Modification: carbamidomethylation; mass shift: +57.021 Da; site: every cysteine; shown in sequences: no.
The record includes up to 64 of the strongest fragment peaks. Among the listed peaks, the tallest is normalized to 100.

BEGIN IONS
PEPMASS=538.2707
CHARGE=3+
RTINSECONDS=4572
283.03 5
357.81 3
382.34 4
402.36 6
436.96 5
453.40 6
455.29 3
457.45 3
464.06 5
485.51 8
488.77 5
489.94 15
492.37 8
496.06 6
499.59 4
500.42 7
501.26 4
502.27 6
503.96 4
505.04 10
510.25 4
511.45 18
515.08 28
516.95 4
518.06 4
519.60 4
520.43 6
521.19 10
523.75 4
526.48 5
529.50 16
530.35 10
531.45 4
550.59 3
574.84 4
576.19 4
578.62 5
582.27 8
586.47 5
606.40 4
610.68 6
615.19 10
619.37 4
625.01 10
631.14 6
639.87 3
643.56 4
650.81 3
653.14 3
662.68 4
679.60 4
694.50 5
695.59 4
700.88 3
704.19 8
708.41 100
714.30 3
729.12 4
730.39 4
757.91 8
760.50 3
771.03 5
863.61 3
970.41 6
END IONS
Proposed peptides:
1) HLEQEFDALQINR (likely)
Neutral mass: 1611.790 Da
What each peak is:
- b8++, 485.51
- y3, 402.36
- b8, 970.41
- y5, 643.56
- y6++, 357.81

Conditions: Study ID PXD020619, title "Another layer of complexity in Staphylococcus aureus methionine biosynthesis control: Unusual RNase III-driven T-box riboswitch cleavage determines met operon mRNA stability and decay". Organism of origin: Staphylococcus aureus subsp. aureus str. Newman. Experimental condition: strain: Newman; material: cells; medium: chemically defined medium without methionine; treatment: methionine addition after methionine deprivation; dose: 10 mM methionine; time: 60 min after methionine addition; method: Orbitrap Elite, label-free. Proteins were digested with trypsin. The peptide ions were fragmented by CID. Low-resolution MS/MS; allow 0.5 m/z on fragment masses.